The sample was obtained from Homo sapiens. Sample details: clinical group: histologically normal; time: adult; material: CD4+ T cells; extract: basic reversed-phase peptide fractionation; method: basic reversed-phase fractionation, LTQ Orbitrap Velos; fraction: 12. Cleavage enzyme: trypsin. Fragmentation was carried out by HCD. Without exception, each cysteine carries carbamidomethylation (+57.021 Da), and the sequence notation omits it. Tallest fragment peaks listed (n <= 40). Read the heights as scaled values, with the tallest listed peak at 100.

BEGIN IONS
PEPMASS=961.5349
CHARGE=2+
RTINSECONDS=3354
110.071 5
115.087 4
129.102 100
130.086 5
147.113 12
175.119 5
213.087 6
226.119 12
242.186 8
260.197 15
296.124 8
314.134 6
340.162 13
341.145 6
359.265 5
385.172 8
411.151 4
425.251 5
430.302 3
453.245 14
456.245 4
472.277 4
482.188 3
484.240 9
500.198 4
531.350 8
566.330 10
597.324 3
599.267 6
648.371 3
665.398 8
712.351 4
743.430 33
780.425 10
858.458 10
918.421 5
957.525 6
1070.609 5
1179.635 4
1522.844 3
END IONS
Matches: {"(carb)-DIKPQNLLVDPDTAVLK": "99%"}
Modifications: carbamylation on the N-terminus; Formula: C85H144N22O28; Calculated mass: 1921.0520 Da; Error: +1.7 ppm; Explained intensity: 77%; Taxon: Homo sapiens
Fragment assignments: 147.113 y1, 260.197 y2, 359.265 y3, 430.302 y4, 531.350 y5, 743.430 y7, 858.458 y8, 957.525 y9, 1070.609 y10, 1522.844 y14, 1179.635 b10, 129.102 y1-H2O, 130.086 y1-NH3, 242.186 y2-H2O, 296.124 internal-PDT-H2O, 314.134 internal-PDT, 340.162 internal-PQN, 385.172 internal-PDTA, 453.245 internal-PQNL, 484.240 internal-PDTAV, 566.330 internal-PQNLL, 597.324 internal-PDTAVL, 665.398 internal-PQNLLV